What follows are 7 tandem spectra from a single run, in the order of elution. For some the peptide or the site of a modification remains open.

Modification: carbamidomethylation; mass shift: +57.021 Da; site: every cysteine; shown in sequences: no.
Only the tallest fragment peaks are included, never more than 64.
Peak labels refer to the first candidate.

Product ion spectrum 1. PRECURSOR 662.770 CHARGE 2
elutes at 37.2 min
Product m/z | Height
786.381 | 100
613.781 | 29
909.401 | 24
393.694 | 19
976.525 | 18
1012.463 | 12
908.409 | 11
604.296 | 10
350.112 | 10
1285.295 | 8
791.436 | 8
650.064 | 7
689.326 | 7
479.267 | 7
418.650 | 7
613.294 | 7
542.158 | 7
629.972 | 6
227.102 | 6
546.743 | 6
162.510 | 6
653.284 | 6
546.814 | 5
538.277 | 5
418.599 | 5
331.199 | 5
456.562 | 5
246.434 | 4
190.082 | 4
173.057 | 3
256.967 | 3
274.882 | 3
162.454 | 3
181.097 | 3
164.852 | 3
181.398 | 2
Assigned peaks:
m/z 227.10: int(PE)
m/z 331.20: y3
m/z 393.69: y7^2
m/z 613.78: precursor-H3PO4^2
m/z 689.33: y6
m/z 786.38: y7
m/z 1012.46: y9
ID: MT[+79.9663]PEPPCTPSK (very likely)
Neutral mass: 1323.525 Da

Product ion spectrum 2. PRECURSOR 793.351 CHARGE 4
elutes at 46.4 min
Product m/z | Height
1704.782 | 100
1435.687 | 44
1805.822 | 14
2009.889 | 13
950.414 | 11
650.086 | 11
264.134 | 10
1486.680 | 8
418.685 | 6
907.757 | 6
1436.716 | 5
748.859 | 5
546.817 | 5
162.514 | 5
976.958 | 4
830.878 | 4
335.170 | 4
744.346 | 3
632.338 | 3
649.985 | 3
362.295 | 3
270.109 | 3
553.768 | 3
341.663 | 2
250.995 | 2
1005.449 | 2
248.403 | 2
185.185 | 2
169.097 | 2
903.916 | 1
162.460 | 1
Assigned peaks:
m/z 169.10: int(PA)
m/z 264.13: b3-H3PO4
m/z 270.11: int(PGD)
m/z 335.17: b4-H3PO4
m/z 950.41: b11-H3PO4
m/z 1005.45: y19^2
m/z 1435.69: y13
m/z 1704.78: y16
m/z 1805.82: y17
m/z 2009.89: y19
ID: S[+79.9663]PPAPTGTDSGIGM[+15.9949]TPGDPSDHQTTLQGSHK (likely)
Neutral mass: 3169.375 Da

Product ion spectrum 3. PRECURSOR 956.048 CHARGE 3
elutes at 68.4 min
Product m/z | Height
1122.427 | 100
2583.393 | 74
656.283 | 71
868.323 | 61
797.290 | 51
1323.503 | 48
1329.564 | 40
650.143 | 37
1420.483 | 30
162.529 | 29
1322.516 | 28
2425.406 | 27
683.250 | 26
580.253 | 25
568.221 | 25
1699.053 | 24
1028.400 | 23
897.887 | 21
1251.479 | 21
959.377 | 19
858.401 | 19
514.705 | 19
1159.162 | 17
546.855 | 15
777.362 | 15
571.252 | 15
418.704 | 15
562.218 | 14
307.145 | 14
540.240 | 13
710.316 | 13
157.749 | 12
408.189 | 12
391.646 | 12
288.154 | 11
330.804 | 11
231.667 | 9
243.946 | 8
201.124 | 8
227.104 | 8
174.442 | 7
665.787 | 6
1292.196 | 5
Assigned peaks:
m/z 201.12: int(SL)
m/z 288.15: int(SLS)
m/z 307.15: y2
m/z 408.19: y3
m/z 514.71: b9-H2O^2
m/z 568.22: y4
m/z 571.25: b10-H2O^2
m/z 580.25: b10^2
m/z 665.79: b12-NH3^2
m/z 683.25: y5
m/z 797.29: y6
m/z 868.32: y7
m/z 959.38: b8
m/z 1028.40: b9-H2O
m/z 1122.43: y10-H3PO4
m/z 1251.48: y11-H3PO4
m/z 1322.52: y12-H3PO4
m/z 1329.56: b12-H2O
m/z 1420.48: y12
ID: SEQHTDNFSLSTVAEGS[+79.9663]QANDCTCK (very likely)
Neutral mass: 2865.122 Da

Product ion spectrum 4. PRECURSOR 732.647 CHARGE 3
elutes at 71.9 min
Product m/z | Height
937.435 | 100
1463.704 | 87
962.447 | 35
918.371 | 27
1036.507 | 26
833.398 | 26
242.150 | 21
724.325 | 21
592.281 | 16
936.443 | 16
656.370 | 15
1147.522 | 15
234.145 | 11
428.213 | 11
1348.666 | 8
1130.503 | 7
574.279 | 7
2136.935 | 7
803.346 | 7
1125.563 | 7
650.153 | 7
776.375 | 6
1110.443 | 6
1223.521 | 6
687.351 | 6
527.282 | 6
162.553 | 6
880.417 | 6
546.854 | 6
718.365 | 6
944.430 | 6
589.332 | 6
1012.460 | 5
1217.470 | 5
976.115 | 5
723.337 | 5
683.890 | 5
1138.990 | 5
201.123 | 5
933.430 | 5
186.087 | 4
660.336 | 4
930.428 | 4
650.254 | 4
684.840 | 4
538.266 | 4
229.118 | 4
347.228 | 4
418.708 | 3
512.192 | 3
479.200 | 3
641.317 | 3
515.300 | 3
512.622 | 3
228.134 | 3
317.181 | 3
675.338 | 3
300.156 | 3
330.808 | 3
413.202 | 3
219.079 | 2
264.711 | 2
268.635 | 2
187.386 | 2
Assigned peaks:
m/z 234.15: y2
m/z 347.23: y3
m/z 479.20: b5-H3PO4
m/z 589.33: y5
m/z 592.28: b6-H3PO4
m/z 718.37: y6
m/z 803.35: b7
m/z 833.40: y7
m/z 918.37: b8
m/z 944.43: y8-H2O
m/z 962.45: y8
m/z 1130.50: y10-NH3
m/z 1147.52: y10
m/z 1217.47: b11-NH3
ID: GHNTS[+79.9663]IIDMGQEDENQLSK (likely) or GHNT[+79.9663]SIIDMGQEDENQLSK (long shot)
Neutral mass: 2194.919 Da

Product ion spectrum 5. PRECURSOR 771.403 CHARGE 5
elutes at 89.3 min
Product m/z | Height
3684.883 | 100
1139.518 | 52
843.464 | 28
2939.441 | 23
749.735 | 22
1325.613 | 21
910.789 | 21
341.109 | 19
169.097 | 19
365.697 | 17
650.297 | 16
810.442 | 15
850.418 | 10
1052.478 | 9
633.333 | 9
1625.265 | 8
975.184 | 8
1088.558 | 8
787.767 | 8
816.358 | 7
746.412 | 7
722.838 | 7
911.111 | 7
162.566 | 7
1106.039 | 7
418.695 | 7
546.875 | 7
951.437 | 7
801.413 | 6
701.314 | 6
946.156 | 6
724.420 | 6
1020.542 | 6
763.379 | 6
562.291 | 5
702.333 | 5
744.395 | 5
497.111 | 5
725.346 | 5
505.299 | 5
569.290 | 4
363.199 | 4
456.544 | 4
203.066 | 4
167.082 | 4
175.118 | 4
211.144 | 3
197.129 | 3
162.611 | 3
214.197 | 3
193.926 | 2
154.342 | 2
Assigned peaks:
m/z 169.10: b2
m/z 197.13: int(PV)
m/z 203.07: int(SD)
m/z 211.14: int(LP)
m/z 365.70: b7^2
m/z 505.30: y5
m/z 633.33: int(PVVEHA)
m/z 801.41: b8
m/z 843.46: b25^3
m/z 850.42: y9
m/z 1052.48: y11
m/z 1106.04: y23^2
m/z 1139.52: y12
m/z 1325.61: y14
m/z 2939.44: y30
m/z 3684.88: y37
ID: APPVVEHALPLPVANHPLPAADHALSVSSDSGNSTASVK (very likely)
Neutral mass: 3851.979 Da

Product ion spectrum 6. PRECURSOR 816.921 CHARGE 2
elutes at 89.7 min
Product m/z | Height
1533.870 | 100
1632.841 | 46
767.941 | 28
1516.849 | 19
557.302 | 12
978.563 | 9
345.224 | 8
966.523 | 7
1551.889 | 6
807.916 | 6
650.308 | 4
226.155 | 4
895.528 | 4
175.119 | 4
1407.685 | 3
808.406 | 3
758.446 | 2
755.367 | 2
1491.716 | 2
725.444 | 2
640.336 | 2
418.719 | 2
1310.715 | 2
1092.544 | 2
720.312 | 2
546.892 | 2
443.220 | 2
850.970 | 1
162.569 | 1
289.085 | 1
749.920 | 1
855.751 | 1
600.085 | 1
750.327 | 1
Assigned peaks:
m/z 175.12: y1
m/z 226.16: b2
m/z 345.22: y3
m/z 443.22: y4-NH3
m/z 557.30: y5
m/z 640.34: y6-H3PO4
m/z 720.31: y6-H2O
m/z 755.37: y7-H3PO4
m/z 807.92: precursor-H2O^2
m/z 808.41: precursor-NH3^2
m/z 895.53: b8
m/z 978.56: b9-H3PO4
m/z 1407.69: y12
m/z 1632.84: precursor
ID: KPSLQLLDT[+79.9663]PDGLR (very likely)
Neutral mass: 1631.827 Da

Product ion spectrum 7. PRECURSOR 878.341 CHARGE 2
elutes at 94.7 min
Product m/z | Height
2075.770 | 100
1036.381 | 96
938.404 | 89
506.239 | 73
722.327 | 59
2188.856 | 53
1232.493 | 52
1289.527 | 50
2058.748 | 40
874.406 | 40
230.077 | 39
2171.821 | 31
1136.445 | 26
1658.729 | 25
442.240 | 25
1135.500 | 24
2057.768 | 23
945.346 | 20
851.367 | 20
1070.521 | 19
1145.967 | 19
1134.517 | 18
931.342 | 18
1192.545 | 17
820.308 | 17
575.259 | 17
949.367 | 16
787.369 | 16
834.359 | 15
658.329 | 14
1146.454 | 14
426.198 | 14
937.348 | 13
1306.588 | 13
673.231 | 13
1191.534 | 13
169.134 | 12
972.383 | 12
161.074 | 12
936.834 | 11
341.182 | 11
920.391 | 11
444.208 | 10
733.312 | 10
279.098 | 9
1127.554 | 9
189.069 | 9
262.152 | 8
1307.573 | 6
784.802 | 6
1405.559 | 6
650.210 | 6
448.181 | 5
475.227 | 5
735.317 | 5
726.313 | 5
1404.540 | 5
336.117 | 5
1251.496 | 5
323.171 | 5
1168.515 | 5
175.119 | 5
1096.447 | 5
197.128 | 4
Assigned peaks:
m/z 161.07: a2
m/z 169.13: int(PV-CO)
m/z 175.12: y1
m/z 189.07: b2
m/z 197.13: int(PV)
m/z 262.15: y2
m/z 279.10: int(YD)
m/z 336.12: int(YDG)
m/z 341.18: int(GPVS)
m/z 442.24: y4-CH4SO
m/z 506.24: y4
m/z 575.26: y5-H3PO4
m/z 673.23: y5
m/z 722.33: y6-H3PO4
m/z 735.32: y13-H3PO4^2
m/z 820.31: y6
m/z 851.37: y7-H3PO4
m/z 931.34: y7-H2O
m/z 938.40: y8-H3PO4
m/z 949.37: y7
m/z 972.38: y8-CH4SO
m/z 1036.38: y8
m/z 1134.52: y10-H3PO4
m/z 1191.53: y11-H3PO4
m/z 1192.55: y11-H3PO4 13C
m/z 1232.49: y10
m/z 1289.53: y11
m/z 1306.59: y12-H3PO4
m/z 1404.54: y12
ID: GMYDGPVSEFS[+79.9663]PM[+15.9949]SR (near certain)
Neutral mass: 1754.667 Da

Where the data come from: Species sampled: Carassius carassius. Conditions of this sample: material: brain; extract: phosphopeptides (TiO2 enrichment). Proteins were proteolysed with trypsin. The experiment used Q Exactive as its mass spectrometer.